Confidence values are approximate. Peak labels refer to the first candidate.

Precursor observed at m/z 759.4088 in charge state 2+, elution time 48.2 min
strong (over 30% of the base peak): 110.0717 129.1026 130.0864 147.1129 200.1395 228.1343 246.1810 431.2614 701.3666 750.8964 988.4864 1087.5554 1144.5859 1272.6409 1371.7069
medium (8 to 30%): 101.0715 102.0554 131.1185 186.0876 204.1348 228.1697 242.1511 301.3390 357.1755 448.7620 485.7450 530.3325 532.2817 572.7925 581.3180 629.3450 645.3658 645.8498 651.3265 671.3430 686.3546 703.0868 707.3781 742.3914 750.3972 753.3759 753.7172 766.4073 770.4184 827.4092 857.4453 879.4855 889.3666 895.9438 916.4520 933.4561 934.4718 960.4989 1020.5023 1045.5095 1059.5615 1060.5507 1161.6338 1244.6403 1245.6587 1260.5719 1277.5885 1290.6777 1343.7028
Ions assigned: 147.1129 (y1+), 750.8964 (precursor-NH3++), 1272.6409 (b12+), 200.1395 (a2+), 246.1810 (y2+), 1144.5859 (b11+), 129.1026 (y1-H2O+), 988.4864 (b9+), 228.1343 (b2+), 431.2614 (y4+), 1371.7069 (b13+), 1087.5554 (b10+), 130.0864 (y1-NH3+), 581.3180 (y11++), 1343.7028 (a13+), 101.0715 (imm. Q), 750.3972 (precursor-H2O++), 1059.5615 (a10+), 1290.6777 (y12+), 1161.6338 (y11+), 186.0876 (int. GQ), 1244.6403 (a12+), 102.0554 (imm. E), 753.3759 (b7-NH3+), 357.1755 (b3+), 671.3430 (b6+), 485.7450 (b9-H2O++), 686.3546 (b13++), 572.7925 (b11++), 857.4453 (b8+), 960.4989 (a9+), 645.8498 (y12++), 530.3325 (y5+), 228.1697 (y2-H2O+), 770.4184 (b7+)
Candidate: NLESARVSMVGQVK
Certainty: 0.99
Calculated monoisotopic mass: 1516.8032 Da; Mass error: -0.1 ppm; Matched intensity: 74%; Bond coverage: 10 of 13; Taxon: Mus musculus; Observed mass: 1516.803 Da

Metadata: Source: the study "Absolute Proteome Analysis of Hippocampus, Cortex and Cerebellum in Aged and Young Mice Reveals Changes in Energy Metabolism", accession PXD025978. This one is from Mus musculus. Recorded for this sample: strain: C57BL/10J; extract: SDS lysate, MED FASP LysC and trypsin digest. The digestion used trypsin. The instrument in this experiment was Q Exactive HF; ions were fragmented by HCD.